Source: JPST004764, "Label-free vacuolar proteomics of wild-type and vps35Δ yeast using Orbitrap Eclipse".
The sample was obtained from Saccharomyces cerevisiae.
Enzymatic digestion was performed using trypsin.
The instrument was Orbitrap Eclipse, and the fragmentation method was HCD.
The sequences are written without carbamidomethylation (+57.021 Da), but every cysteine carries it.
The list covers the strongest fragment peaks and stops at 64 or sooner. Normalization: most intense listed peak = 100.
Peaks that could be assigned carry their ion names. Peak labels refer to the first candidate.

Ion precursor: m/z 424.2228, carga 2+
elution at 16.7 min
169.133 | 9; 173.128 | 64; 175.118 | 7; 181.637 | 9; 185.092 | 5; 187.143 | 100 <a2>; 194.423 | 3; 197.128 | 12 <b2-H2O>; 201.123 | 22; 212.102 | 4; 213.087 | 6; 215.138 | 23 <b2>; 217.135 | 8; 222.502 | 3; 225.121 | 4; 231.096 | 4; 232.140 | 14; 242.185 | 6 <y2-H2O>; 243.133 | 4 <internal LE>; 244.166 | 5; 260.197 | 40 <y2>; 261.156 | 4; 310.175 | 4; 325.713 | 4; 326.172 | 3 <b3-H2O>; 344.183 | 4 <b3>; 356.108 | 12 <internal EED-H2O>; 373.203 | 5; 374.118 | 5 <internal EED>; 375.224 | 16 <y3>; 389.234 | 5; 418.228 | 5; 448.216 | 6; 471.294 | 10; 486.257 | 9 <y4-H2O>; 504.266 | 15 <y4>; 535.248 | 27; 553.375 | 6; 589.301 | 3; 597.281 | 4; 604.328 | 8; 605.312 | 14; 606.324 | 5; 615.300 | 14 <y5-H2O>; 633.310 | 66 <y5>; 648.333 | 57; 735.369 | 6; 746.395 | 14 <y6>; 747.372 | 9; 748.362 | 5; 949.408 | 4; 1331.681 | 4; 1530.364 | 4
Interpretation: TLEEDLK
Reliability: near certain
Mods: none
Matched intensity: 48%
Bond coverage: 5 of 6
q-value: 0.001
Neutral mass: 846.431 Da